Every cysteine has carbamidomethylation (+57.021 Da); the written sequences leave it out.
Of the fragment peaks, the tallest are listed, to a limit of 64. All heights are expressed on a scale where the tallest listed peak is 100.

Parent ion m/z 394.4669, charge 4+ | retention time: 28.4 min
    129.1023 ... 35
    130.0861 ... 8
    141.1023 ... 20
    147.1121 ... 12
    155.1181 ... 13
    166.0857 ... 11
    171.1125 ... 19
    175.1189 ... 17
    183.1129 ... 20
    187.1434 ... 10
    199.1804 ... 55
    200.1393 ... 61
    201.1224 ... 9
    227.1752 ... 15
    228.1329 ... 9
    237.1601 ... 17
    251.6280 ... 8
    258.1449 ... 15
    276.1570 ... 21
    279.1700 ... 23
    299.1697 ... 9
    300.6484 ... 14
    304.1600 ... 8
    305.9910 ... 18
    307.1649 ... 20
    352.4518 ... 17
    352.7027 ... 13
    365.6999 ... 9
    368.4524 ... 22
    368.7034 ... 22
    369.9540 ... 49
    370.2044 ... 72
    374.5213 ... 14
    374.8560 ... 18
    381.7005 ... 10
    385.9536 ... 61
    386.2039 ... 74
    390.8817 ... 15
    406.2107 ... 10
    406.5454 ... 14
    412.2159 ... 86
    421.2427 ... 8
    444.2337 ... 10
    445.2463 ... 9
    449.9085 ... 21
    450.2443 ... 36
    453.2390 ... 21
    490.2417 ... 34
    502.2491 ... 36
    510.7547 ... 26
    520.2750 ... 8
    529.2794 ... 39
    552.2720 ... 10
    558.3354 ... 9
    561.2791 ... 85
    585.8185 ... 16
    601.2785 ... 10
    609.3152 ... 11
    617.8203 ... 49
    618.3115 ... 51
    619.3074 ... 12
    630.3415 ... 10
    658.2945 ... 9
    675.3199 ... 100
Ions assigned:
- y1, 147.1121
- y2, 276.1570
- y4, 502.2491
- y4++, 251.6280
- y5, 630.3415
- y7++, 453.2390
- y8++, 510.7547
- y9++, 561.2791
- y9+++, 374.5213
- y10++, 617.8203
- y10+++, 412.2159
- y11+++, 449.9085
- b2, 228.1329
- y1-H2O, 129.1023
- y1-NH3, 130.0861
- y2-H2O, 258.1449
- y5-NH3++, 307.1649
- y7-CH4SO++, 421.2427
- y7-H2O++, 444.2337
- y9-CH4SO++, 529.2794
- y9-H2O++, 552.2720
- y10-CH4SO++, 585.8185
- y10-NH3++, 609.3152
- a2, 200.1393
- y9+++ isotope, 374.8560
First choice: NLLLTDKM(+15.99)KPEEK
Chance of being right: 99%
Alternatives: -
Modified residues: oxidation on M8
Molecular formula: C68H119N17O23S
Calculated monoisotopic mass: 1573.8385 Da
Precursor mass error: -0.0 ppm
Share of listed intensity explained: 41%
Protein: Testis-specific serine kinase substrate (TSKS, Q9UJT2)
Organism: Homo sapiens
Residues the ladder does not order: N1-L2, K7-M8, P10-E11

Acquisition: Material from Homo sapiens was analysed. Proteolysis: trypsin. Fragmentation was done with HCD.